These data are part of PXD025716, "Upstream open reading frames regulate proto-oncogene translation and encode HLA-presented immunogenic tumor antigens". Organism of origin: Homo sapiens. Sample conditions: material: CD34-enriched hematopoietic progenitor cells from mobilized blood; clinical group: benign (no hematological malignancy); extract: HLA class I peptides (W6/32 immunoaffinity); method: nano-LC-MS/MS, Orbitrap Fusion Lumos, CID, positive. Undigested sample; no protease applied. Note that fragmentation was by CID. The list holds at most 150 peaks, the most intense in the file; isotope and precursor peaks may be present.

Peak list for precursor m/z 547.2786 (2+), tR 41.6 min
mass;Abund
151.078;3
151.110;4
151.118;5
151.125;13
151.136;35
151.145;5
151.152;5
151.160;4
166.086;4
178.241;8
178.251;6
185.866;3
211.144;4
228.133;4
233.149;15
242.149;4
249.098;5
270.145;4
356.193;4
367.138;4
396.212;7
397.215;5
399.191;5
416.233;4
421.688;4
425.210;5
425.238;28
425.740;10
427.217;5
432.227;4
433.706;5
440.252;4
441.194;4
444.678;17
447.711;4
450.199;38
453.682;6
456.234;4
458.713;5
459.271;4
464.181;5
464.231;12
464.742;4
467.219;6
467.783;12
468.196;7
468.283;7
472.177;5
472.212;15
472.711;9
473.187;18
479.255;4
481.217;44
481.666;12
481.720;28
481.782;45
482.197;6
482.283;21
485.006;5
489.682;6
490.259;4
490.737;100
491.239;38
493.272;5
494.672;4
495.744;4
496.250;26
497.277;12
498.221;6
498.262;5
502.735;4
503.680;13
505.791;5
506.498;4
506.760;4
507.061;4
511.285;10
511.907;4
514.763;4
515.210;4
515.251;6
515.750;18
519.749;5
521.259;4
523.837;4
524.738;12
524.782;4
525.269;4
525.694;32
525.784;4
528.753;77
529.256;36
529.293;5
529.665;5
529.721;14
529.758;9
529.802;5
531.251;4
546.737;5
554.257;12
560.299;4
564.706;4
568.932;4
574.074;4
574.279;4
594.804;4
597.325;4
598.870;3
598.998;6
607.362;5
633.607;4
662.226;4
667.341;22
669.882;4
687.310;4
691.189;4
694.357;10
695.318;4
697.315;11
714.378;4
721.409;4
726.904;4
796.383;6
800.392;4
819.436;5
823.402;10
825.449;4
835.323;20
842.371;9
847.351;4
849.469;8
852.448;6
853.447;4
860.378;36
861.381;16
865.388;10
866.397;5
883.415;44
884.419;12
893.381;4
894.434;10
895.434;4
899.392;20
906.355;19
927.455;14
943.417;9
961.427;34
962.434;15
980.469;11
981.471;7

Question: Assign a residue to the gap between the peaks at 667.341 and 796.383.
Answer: Subtraction gives 129.042, which matches the residue mass of glutamate (E) (129.043).

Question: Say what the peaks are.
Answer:
490.74	y8(2+)
883.42	y7
491.24	y8(2+) iso1
667.34	y5
884.42	y7 iso1
554.26	y4
980.47	y8
981.47	y8 iso1
796.38	y6
425.21	y3
427.22	b4
211.14	b2
825.45	b7

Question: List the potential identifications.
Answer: LPSELERSY [near certain, 99%]
Probably co-isolated: EHITSEYTL, charge 2, m/z 546.76; its peaks: y2 233.15, y3 396.21, b6 697.32, b7 860.38, b8 961.43